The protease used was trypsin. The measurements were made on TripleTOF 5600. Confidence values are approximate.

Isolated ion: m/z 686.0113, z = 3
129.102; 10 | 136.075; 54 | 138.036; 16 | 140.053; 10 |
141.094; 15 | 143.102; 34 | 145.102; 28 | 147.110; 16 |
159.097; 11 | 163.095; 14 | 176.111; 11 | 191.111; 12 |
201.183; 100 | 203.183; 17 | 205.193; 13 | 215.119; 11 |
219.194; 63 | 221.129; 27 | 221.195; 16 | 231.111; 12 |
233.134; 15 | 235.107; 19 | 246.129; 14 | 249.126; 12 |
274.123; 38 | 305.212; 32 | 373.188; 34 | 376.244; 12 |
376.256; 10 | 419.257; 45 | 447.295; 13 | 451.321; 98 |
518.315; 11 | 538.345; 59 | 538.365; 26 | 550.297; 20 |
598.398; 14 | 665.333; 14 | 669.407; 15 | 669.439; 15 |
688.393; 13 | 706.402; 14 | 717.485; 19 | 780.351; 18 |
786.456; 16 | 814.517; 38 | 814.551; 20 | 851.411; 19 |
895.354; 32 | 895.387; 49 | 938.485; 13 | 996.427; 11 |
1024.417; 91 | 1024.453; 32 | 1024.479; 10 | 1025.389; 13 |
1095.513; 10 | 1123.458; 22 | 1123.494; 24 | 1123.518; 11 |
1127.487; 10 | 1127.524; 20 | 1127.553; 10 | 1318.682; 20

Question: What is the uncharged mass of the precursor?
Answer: By the relation M = (m/z − 1.00728) × 3, M is 2055.012 Da.

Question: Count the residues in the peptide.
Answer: 12 residues.

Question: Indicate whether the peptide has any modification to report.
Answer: Yes. Mods: an iTRAQ 8-plex tag on the N-terminus and an iTRAQ 8-plex tag on K12.

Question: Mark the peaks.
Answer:
451.321  y1 +K[+304.2054]
538.345  y2 +S
786.456  y4 +TF
419.257  b1 +[+304.2054]-N
550.297  b2 +M
665.333  b3 +D
780.351  b4 +D
895.387  b5 +D
1024.417  b6 +E
1123.494  b7 +V
996.427  a6
305.212  cleaved tag

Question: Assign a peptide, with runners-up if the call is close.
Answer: [+304.2054]-NMDDDEVFTFSK[+304.2054] (confident, 99%)